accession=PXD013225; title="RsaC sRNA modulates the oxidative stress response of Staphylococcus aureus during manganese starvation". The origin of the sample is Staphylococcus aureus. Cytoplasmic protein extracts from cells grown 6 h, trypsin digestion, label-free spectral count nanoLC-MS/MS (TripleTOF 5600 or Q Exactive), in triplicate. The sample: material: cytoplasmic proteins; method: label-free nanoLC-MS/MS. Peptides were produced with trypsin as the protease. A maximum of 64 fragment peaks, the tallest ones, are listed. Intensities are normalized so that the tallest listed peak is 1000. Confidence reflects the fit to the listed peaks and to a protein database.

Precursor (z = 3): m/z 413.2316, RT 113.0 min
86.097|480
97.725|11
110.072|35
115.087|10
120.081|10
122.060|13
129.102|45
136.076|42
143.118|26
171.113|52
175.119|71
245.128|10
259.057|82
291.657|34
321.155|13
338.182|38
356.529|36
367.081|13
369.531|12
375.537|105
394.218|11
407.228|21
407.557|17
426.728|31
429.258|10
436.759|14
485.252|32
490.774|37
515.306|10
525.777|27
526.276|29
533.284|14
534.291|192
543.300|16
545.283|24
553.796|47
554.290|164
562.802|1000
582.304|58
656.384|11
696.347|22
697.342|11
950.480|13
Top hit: LGSKRNPFYR [0.99]
Modified residues: none | Formula: C56H88N18O14 | Calculated mass: 1236.6727 Da | Mass error: +0.2 ppm | Explained intensity: 89% | Protein's organism: Staphylococcus aureus | Order not shown by the fragments: none
Peak annotations: 86.097 immonium L/I | 120.081 immonium F | 136.076 immonium Y | 143.118 a2 | 171.113 b2 | 175.119 y1 | 245.128 int PF | 291.657 y4^2+ | 321.155 y2-NH3 | 338.182 y2 | 356.529 y8^3+ | 375.537 y9^3+ | 407.228 p-H2O^3+ | 407.557 p-NH3^3+ | 426.728 y6^2+ | 429.258 int GSKR | 485.252 y3 | 490.774 y7^2+ | 525.777 y8-NH3^2+ | 526.276 y8-NH3^2+ M+1 | 534.291 y8^2+ | 553.796 y9-H2O^2+ | 554.290 y9-NH3^2+ | 562.802 y9^2+ | 582.304 y4 | 656.384 b6 | 696.347 y5